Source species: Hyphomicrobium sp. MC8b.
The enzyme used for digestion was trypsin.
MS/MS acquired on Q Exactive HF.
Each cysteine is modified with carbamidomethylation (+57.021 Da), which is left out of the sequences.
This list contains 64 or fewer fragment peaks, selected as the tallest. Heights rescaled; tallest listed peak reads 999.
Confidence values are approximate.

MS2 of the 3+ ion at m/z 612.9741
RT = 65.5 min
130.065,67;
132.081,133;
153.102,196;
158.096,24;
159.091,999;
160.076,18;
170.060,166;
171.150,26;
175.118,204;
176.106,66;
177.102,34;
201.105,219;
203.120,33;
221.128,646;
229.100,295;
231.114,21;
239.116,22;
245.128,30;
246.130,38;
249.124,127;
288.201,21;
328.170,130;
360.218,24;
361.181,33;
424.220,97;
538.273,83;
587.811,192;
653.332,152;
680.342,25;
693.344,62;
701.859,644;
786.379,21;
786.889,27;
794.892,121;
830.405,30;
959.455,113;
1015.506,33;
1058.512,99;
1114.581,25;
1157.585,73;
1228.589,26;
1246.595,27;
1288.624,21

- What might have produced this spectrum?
  TFWPMVVEQTTRGER
Probability correct: 99%

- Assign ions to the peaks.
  [(159.091, "imm. W"), (175.118, "y1"), (201.105, "int. PM-CO"), (221.128, "a2"), (229.100, "int. PM"), (231.114, "b2-H2O"), (249.124, "b2"), (328.170, "int. PMV"), (361.181, "y3"), (424.220, "y7²⁺"), (538.273, "y9²⁺"), (587.811, "y10²⁺"), (653.332, "y11²⁺"), (693.344, "y12-NH3²⁺"), (701.859, "y12²⁺"), (786.379, "y13-NH3²⁺"), (794.892, "y13²⁺"), (830.405, "y7-NH3"), (959.455, "y8-NH3"), (1058.512, "y9-NH3"), (1157.585, "y10-NH3"), (1288.624, "y11-NH3")]

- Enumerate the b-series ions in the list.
  b2.

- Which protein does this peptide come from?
  ATP-dependent Clp protease proteolytic subunit (clpP, A0A1I7NGB5, Hyphomicrobium facile), residues 11 to 25 (other genes whose proteins hold it: 1).